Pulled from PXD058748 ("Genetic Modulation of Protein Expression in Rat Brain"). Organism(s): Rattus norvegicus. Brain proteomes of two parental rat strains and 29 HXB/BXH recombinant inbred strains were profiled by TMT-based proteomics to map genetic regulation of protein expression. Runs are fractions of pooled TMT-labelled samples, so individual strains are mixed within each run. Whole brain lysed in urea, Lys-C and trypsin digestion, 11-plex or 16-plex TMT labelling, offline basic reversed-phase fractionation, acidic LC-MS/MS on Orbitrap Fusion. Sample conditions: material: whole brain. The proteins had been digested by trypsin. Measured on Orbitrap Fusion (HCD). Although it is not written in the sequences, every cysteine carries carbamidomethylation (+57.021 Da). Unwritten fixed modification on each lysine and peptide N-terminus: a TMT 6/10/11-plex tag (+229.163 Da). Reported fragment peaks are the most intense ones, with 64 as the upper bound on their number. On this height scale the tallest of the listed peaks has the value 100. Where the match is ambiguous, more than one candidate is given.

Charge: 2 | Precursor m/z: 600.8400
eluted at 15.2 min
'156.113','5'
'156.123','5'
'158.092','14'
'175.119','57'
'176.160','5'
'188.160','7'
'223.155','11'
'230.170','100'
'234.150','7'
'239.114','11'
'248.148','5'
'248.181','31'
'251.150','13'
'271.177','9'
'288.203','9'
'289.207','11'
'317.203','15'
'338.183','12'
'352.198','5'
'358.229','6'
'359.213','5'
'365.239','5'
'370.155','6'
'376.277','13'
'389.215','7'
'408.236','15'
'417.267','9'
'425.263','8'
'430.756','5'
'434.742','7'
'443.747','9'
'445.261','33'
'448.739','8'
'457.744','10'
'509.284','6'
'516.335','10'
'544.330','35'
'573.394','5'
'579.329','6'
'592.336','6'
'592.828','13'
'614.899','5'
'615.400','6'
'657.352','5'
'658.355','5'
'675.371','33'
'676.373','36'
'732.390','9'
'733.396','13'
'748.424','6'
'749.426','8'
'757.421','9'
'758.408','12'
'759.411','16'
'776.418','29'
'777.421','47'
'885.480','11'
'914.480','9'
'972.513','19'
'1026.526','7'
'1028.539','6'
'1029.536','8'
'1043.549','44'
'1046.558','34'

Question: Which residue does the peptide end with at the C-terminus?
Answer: R = arginine.

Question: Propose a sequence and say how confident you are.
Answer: SQVMTHLR 0.99

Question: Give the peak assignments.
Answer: [(175.119, "y1 +R"), (288.203, "y2 +L"), (425.263, "y3 +H"), (657.352, "y5 +MT"), (317.203, "b1 +S"), (445.261, "b2 +Q"), (544.330, "b3 +V"), (675.371, "b4 +M"), (776.418, "b5 +T"), (158.092, "y1-NH3"), (271.177, "y2-NH3"), (408.236, "y3-NH3"), (509.284, "y4-NH3"), (758.408, "b5-H2O"), (289.207, "a1"), (417.267, "a2"), (516.335, "a3"), (748.424, "a5"), (352.198, "int. THL"), (370.155, "int. MTH"), (230.170, "intact tag")]

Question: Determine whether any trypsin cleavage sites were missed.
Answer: Zero.